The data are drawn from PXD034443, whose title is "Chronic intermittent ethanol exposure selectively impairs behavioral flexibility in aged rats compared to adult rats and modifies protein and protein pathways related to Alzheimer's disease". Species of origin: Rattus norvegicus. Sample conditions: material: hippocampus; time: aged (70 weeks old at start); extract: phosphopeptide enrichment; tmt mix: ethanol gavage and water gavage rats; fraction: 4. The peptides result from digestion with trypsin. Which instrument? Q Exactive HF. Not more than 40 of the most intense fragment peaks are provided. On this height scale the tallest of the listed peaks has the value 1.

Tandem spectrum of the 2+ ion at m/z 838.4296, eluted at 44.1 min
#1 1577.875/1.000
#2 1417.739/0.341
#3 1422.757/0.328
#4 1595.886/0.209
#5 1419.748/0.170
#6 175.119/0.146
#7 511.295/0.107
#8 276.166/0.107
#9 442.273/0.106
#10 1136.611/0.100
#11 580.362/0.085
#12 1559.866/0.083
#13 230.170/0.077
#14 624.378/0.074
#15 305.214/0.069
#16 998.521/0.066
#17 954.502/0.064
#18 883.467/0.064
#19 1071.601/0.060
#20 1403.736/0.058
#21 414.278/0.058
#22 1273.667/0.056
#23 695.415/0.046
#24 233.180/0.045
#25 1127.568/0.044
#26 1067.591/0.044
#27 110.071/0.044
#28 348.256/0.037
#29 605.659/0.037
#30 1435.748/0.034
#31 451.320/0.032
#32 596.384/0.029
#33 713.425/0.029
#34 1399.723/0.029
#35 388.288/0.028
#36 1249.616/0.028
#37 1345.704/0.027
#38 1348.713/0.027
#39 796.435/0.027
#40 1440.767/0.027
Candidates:
  (tmtpro)-HS(ph)LASTDEK(tmtpro) [99%]
Modifications: a TMTpro tag on the N-terminus, phosphorylation on S2 and a TMTpro tag on K9
Cleavages seen: 7 of 8
Order not fixed by the main ion series: T6-D7
Annotated peaks:
#1 1577.875/1.000 <?>
#2 1417.739/0.341 <?>
#3 1422.757/0.328 <?>
#4 1595.886/0.209 <?>
#5 1419.748/0.170 <?>
#6 175.119/0.146 <?>
#7 511.295/0.107 <b2-H3PO4>
#8 276.166/0.107 <?>
#9 442.273/0.106 <b1>
#10 1136.611/0.100 <y8-H3PO4>
#11 580.362/0.085 <y2>
#12 1559.866/0.083 <?>
#13 230.170/0.077 <?>
#14 624.378/0.074 <b3-H3PO4>
#15 305.214/0.069 <cleaved tag>
#16 998.521/0.066 <b7-H3PO4>
#17 954.502/0.064 <y6>
#18 883.467/0.064 <y5>
#19 1071.601/0.060 <?>
#20 1403.736/0.058 <?>
#21 414.278/0.058 <a1>
#22 1273.667/0.056 <?>
#23 695.415/0.046 <b4-H3PO4>
#24 233.180/0.045 <?>
#25 1127.568/0.044 <b8-H3PO4>
#26 1067.591/0.044 <y7>
#27 110.071/0.044 <Imm-H>
#28 348.256/0.037 <?>
#29 605.659/0.037 <?>
#30 1435.748/0.034 <?>
#31 451.320/0.032 <y1>
#32 596.384/0.029 <?>
#33 713.425/0.029 <?>
#34 1399.723/0.029 <?>
#35 388.288/0.028 <?>
#36 1249.616/0.028 <?>
#37 1345.704/0.027 <?>
#38 1348.713/0.027 <?>
#39 796.435/0.027 <y4>
#40 1440.767/0.027 <?>